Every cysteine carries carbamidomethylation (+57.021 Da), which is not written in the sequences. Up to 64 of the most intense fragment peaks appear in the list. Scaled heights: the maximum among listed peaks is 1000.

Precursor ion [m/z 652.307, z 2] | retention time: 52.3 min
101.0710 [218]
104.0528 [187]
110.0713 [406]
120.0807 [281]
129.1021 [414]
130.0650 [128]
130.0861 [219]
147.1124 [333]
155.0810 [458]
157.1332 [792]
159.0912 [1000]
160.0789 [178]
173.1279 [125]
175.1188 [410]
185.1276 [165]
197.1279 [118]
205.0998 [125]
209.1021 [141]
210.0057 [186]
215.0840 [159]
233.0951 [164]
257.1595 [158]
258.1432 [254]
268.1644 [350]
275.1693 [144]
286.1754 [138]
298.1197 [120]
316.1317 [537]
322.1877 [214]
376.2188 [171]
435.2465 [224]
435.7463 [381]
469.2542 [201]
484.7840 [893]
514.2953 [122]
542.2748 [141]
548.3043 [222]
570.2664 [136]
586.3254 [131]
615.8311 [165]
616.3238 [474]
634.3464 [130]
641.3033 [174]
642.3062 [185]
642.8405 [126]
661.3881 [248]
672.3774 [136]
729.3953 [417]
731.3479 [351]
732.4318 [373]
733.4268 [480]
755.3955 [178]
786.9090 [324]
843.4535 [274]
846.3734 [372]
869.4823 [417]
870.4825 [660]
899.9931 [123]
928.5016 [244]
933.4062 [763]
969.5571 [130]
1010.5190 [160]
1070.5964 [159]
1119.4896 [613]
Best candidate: AIWSDDFFFR (prob. 99%)
Modified residues: none | Elemental formula: C64H82N14O16 | Theoretical neutral mass: 1302.6033 Da | Bond coverage: 8 of 9 | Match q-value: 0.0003 | Species: Toxoplasma gondii | Observed mass: 1302.599 Da | Order taken from the database: A1-I2
Annotated peaks:
mz,ion
175.1188,y1
322.1877,y2
469.2542,y3
616.3238,y4
731.3479,y5
846.3734,y6
933.4062,y7
1119.4896,y8
185.1276,b2
157.1332,a2
120.0807,F immonium
159.0912,W immonium

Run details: Source organism: Toxoplasma gondii GT1. The digest was prepared with trypsin. Tandem mass spectra were obtained on Q Exactive.